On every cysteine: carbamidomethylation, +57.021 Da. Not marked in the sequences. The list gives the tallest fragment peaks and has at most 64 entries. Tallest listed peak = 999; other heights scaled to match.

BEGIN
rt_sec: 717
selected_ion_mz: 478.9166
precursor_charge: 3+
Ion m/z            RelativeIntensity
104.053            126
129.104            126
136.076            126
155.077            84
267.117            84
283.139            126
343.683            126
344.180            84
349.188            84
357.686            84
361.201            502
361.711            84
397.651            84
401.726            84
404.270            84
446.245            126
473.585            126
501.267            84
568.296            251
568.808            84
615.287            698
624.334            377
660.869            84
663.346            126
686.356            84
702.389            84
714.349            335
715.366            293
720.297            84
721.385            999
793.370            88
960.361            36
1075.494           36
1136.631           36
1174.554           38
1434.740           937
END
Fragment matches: 624.334 = y5, 721.385 = y6, 361.201 = y6++, 568.296 = y9++, 615.287 = b5, 714.349 = b6, 357.686 = b6++, 401.726 = y7-H2O++, 283.139 = b3-NH3, 686.356 = a6, 1434.740 = precursor, 349.188 = int(GYK), 136.076 = immonium Y
Call: NGKWEVPGYKEK
How sure: 90%
Mods: none
Elemental formula: C66H99N17O19
Mass error: -1.6 ppm
Precursor neutral mass: 1433.728 Da
Residues whose order the peaks leave open: N1-K3, W4-E5, G8-K12

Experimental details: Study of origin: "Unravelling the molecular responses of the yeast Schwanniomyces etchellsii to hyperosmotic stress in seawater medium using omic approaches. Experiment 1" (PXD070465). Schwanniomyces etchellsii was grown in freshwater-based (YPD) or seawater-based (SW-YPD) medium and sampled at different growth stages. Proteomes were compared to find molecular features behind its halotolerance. Conditions of this sample: organism: Schwanniomyces etchellsii; strain: CECT 11406; material: yeast cells. enzyme=trypsin. The mass spectrometer was TripleTOF 6600+.